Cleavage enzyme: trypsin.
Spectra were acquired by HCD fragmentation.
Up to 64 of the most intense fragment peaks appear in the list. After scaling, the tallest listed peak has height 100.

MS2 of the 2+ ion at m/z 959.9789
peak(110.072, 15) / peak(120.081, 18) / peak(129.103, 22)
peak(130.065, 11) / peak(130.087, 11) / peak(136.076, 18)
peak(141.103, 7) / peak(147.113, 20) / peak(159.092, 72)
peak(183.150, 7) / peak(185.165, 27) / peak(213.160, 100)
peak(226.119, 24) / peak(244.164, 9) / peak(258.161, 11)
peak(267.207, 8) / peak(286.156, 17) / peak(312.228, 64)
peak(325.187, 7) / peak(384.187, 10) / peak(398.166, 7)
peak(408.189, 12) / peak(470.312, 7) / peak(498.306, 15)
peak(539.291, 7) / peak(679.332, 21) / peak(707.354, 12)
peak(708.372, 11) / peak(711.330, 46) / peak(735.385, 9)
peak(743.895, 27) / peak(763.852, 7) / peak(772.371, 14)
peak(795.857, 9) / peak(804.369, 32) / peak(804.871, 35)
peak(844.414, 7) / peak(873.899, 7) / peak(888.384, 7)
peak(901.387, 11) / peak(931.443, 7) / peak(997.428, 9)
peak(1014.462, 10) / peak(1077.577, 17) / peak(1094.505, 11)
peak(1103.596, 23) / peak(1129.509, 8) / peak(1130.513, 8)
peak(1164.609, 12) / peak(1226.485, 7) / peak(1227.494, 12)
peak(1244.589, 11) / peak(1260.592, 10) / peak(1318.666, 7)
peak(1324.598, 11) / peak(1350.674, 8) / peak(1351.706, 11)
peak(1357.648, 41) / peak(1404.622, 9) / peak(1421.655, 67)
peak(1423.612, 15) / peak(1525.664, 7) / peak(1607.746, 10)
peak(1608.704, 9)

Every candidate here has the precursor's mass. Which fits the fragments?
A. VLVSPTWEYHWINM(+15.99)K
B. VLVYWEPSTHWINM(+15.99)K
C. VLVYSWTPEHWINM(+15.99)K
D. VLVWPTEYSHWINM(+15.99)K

The answer is VLVWPTEYSHWINM(+15.99)K, option D. Compare the matched b and y ions: 8 for A, 8 for B, 10 for C and 14 for D.

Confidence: firm
Interpreted peaks: imm(H) 110.072, y1-18 129.103, y1-17 130.087, imm(Y) 136.076, y1 147.113, imm(W) 159.092, a2 185.165, b2 213.160, VW-28 internal 258.161, VW internal 286.156, b3 312.228, y3 408.189, a4 470.312, b4 498.306, y11-64^2 679.332, y5 707.354, y11^2 711.330, y12-64^2 772.371, y12-17^2 795.857, y12^2 804.369, y12^2 M+1 804.871, y6 844.414, y7 931.443, y8 1094.505, y10 1324.598, y11-64 1357.648, y11-17 1404.622, y11 1421.655, y12 1607.746